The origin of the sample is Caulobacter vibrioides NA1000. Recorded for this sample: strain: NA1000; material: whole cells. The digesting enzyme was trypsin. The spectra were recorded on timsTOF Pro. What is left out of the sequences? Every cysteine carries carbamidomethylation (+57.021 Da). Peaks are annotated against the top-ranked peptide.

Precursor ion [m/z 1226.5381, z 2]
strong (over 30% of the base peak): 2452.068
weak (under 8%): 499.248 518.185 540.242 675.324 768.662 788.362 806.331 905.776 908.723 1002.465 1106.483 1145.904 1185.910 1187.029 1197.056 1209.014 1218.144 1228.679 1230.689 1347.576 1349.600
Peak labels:
- 788.362: y8
- 1002.465: y10 +DV
- 1347.576: y13 +PTM(ox)
- 499.248: b5
- 2452.068: precursor
Potential peptides:
1. EAQGLGYAEADPTM(ox)DVGGFDAGHK (0.60)
Neutral mass: 2451.062 Da